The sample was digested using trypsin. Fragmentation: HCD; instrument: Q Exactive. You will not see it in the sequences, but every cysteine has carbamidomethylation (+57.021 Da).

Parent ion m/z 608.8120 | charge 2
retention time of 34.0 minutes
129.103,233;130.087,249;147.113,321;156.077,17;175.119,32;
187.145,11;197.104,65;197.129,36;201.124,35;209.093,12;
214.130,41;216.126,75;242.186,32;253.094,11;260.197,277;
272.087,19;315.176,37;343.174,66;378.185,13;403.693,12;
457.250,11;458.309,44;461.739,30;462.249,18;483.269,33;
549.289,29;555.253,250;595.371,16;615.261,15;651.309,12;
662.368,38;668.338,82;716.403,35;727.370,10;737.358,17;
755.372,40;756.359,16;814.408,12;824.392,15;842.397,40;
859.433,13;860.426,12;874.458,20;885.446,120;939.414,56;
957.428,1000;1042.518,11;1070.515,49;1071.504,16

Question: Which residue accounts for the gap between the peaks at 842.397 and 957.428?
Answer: Gap of 115.031 observed, consistent with residue mass 115.027 for aspartate (D).

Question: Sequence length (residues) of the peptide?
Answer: Its length is 11 residues.

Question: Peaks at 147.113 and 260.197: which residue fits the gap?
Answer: Subtraction gives 113.084, which matches the residue mass of leucine or isoleucine (L/I) (113.084).

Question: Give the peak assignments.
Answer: 147.113: y1 +K; 260.197: y2 +I; 549.289: y5 +SSD; 662.368: y6 +L; 874.458: y8 +PD; 214.130: b2 +GR; 343.174: b3 +E; 555.253: b5 +PD; 668.338: b6 +L; 755.372: b7 +S; 378.185: b7²⁺; 842.397: b8 +S; 957.428: b9 +D; 1070.515: b10 +I; 129.103: y1-H2O; 130.087: y1-NH3; 242.186: y2-H2O; 197.104: b2-NH3; 651.309: b6-NH3; 737.358: b7-H2O; 824.392: b8-H2O; 939.414: b9-H2O; 315.176: a3; 727.370: a7; 814.408: a8; 1042.518: a10; 201.124: LS internal; 615.261: PDLSSD internal

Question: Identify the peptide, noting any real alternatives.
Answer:
1. GREPDLSSDIK: near certain

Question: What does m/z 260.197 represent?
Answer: m/z 260.197 = y2; the last 2 residues (IK), charge 1+.

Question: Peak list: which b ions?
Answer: b2, b3, b5, b6, b7, b8, b9 and b10.

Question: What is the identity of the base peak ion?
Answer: The peak at m/z 957.428 is the ion b9, which here means the first 9 residues (GREPDLSSD), charge 1+.